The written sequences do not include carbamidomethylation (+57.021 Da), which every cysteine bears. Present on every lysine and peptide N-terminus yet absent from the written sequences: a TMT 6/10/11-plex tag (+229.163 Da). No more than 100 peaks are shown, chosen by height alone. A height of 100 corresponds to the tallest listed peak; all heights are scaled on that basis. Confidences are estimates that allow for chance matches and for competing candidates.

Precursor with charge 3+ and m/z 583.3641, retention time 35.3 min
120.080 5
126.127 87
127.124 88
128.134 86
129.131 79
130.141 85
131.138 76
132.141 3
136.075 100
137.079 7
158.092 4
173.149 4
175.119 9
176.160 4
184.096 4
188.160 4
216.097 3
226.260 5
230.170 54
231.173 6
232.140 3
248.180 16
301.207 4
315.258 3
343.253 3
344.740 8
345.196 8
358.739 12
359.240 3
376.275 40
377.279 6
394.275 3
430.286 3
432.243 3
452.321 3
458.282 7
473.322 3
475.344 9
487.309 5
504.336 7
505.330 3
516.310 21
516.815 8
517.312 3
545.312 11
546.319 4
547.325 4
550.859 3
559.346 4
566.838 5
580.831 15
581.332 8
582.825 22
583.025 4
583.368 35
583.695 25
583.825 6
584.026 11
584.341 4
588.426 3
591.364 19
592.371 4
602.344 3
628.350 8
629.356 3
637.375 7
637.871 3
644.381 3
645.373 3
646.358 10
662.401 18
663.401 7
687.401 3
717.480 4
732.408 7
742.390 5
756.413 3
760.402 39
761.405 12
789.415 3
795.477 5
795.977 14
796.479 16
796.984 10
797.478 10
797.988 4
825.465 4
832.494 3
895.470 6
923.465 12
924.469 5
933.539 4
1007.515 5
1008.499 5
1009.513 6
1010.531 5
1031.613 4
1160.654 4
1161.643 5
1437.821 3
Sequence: KEVTDEIVK
Certainty: 0.99
Calculated mass: 1747.0700 Da | Source protein: Tryptophan--tRNA ligase, cytoplasmic (WARS1, P23381) | Position in protein: 450-458 | Neutral mass: 1747.070 Da | Order not fixed by the main ion series: K1-E2
Ions assigned: y1 = 376.275 | y2 = 475.344 | y3 = 588.426 | y5 = 832.494 | y6 = 933.539 | b2^2 = 358.739 | b5 = 1031.613 | b5^2 = 516.310 | b6 = 1160.654 | b6^2 = 580.831 | b7^2 = 637.375 | intact tag = 230.170 | reporter = 126.127 | reporter = 127.124 | reporter = 128.134 | reporter = 129.131 | reporter = 130.141 | reporter = 131.138 | reporter isotope = 132.141 | intact tag isotope = 231.173 | b2^2 isotope = 359.240 | y1 isotope = 377.279 | b5^2 isotope = 516.815 | b5^2 2nd isotope = 517.312 | b6^2 isotope = 581.332

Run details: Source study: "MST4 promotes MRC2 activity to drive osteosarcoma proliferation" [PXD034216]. Species of origin: Homo sapiens. Recorded for this sample: strain: SaOS-2; material: osteosarcoma cells; tmt mix: MST4 overexpression and empty vector control, three replicates each. The peptides come from proteins digested with trypsin. Instrument: Orbitrap Fusion, HCD.